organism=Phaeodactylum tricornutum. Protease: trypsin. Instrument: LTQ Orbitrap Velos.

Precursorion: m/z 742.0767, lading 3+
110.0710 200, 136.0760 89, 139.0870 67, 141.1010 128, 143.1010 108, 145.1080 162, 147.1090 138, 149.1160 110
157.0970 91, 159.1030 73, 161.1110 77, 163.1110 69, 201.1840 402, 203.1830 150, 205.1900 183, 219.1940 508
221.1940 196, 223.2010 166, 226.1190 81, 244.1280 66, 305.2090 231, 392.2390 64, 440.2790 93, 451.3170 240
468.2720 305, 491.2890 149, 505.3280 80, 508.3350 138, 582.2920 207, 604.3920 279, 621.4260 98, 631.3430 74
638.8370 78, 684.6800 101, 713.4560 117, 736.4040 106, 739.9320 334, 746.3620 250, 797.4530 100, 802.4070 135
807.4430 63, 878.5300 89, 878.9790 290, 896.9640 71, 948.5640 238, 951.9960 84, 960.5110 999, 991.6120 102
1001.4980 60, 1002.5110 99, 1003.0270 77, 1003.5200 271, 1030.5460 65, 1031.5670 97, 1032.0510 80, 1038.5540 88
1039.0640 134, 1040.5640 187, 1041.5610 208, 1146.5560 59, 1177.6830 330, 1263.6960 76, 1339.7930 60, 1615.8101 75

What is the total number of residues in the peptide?
13 residues in total.

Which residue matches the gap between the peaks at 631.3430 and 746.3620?
Spacing 115.0190 -> aspartate (D), residue mass 115.0269.

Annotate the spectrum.
y1 +K[iTRAQ8plex] at 451.32, y2 +G at 508.34, y3 +L at 621.43, y6 +PTE at 948.56, y10++ at 739.93, y11++ +D at 797.45, y12++ +Y at 878.98, b1 +[iTRAQ8plex]-Y at 468.27, b2 +Y at 631.34, b3 +D at 746.36, b6++ +FNR at 582.29, b7++ +I at 638.84, b10++ +PTE at 802.41, y3-NH3 at 604.39, b6-NH3 at 1146.56, a1 at 440.28, precursor-NH3+++ at 736.40, imm. Y at 136.08

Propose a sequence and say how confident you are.
[iTRAQ8plex]-YYDFNRIPTELGK[iTRAQ8plex]
Confidence: almost certain, 99%

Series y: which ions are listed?
y1, y2, y3, y6, y10, y11 and y12.

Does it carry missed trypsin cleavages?
Cleavage did not occur after R6; the total is 1.

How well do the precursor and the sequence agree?
m/z (calc) = 742.0789; error = -3.0 ppm.